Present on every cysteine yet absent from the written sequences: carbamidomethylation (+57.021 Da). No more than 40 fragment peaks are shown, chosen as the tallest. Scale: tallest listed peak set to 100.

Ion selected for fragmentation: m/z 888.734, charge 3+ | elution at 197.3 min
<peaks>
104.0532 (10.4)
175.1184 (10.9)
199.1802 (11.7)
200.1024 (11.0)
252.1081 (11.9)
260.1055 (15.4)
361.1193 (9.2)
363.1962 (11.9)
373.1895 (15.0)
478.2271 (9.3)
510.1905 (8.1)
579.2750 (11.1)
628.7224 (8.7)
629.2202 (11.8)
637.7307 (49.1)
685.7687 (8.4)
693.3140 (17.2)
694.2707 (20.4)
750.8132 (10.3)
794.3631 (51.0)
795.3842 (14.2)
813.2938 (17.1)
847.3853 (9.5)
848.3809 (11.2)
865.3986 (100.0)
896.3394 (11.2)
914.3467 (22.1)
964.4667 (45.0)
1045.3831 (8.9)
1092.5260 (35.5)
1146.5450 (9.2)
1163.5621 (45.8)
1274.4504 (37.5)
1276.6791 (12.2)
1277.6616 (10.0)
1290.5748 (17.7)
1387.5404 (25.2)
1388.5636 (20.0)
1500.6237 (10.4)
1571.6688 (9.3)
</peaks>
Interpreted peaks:
mz,ion
175.12,y1 +R
363.20,y3 +TS
478.23,y4 +D
579.28,y5 +T
693.31,y6 +N
794.36,y7 +T
865.40,y8 +A
964.47,y9 +V
1092.53,y10 +Q
1163.56,y11 +A
252.11,b2 +NH
510.19,b4 +EE
813.29,b7 +SSE
914.35,b8 +T
1045.38,b9 +M
1274.45,b11 +ND
637.73,b11++
1387.54,b12 +L
694.27,b12++
1500.62,b13 +L
750.81,b13++
1571.67,b14 +A
847.39,y8-H2O
848.38,y8-NH3
1146.55,y11-NH3
896.34,b8-H2O
628.72,b11-H2O++
629.22,b11-NH3++
200.10,int AQ
361.12,int MND
104.05,imm(M)
Possible identities:
1. NHEESSETMNDLLAQVATNTDTSR selected as M+1 - highly likely, 90%
Chemical formula: C105H171N33O46S; Share of listed intensity explained: 84%; Protein: AP-1 complex subunit gamma-like 2 (AP1G2, O75843); Residues: 260-283; Measured neutral mass: 2663.180 Da (M+1 peak)

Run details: Sample species: Homo sapiens. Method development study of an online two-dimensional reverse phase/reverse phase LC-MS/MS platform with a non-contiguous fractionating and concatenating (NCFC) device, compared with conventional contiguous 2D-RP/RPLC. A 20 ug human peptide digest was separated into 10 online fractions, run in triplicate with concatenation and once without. Experimental condition: fraction: 04. The proteins had been digested by trypsin. Fragmentation was done with HCD.